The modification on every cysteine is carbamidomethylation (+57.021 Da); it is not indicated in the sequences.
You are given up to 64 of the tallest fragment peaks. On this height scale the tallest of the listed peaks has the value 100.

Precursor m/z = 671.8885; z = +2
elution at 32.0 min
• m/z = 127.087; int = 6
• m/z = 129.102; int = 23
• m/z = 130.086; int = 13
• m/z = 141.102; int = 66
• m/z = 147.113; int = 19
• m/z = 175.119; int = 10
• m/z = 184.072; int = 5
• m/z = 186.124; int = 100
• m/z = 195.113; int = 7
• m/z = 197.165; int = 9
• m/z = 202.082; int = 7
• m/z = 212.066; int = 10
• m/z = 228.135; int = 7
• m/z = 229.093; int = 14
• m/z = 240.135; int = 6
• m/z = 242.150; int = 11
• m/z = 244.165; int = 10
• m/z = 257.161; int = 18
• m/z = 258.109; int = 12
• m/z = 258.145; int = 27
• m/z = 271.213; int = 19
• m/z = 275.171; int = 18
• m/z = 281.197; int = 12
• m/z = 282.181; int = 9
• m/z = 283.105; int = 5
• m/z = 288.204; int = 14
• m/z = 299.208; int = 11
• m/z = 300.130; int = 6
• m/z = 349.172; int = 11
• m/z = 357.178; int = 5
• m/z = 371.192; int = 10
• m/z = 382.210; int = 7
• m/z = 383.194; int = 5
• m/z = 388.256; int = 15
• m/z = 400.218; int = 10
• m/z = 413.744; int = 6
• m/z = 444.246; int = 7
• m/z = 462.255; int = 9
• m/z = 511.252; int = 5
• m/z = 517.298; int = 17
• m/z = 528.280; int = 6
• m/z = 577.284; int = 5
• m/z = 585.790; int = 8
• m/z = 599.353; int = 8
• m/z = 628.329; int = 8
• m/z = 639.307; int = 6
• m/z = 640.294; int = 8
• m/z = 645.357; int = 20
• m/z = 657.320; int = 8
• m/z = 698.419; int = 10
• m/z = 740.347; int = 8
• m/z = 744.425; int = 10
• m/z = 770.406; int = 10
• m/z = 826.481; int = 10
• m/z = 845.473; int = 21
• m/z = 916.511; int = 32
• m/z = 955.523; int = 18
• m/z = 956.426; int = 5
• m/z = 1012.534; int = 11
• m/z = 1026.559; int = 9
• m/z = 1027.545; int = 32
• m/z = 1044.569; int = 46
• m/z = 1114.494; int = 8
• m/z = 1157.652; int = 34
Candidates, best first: {"GQLQAAEKEIKK": 0.60, "IQALESALELQK": 0.15}
Neutral mass: 1341.762 Da
What each peak is (best match):
129.102	y1-H2O
130.086	y1-NH3
147.113	y1

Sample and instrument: Taxonomy: Homo sapiens. Conditions of this sample: clinical group: histologically normal; time: adult; material: natural killer cells; extract: SDS-PAGE gel protein fractionation; method: gel fractionation, LTQ Orbitrap Elite; fraction: 15. Method used for fragmentation: HCD.